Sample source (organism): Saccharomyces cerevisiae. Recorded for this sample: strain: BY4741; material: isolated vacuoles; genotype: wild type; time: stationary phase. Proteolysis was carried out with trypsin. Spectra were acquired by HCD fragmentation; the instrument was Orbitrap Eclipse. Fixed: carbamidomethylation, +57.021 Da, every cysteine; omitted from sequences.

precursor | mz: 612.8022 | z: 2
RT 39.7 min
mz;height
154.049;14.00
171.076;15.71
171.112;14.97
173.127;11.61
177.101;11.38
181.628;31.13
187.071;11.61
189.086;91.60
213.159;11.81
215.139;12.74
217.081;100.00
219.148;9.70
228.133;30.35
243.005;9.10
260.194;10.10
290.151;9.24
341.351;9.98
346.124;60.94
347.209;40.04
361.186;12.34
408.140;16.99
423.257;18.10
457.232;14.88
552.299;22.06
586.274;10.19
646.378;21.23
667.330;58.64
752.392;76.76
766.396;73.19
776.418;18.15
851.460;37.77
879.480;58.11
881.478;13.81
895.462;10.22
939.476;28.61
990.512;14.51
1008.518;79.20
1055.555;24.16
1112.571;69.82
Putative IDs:
1. SEELVDEYLK (confidence 99%)
Formula: C54H85N11O21
Monoisotopic mass: 1223.5921 Da
Mass error: -1.9 ppm
Explained intensity: 52%
Source protein: Restriction of telomere capping protein 3 (RTC3, P38804)
Observed mass: 1223.590 Da
Cleavage: one end was not made by the enzyme
Order not shown by the fragments: S1-E2, L9-K10
Peaks accounted for:
ion	m/z
a2+	189.086
internal-LV	213.159
b2+	217.081
y2+	260.194
b3+	346.124
internal-DEY	408.140
y3+	423.257
y4+	552.299
y5+	667.330
y6+	766.396
y7+	879.480
y8-H2O+	990.512
y8+	1008.518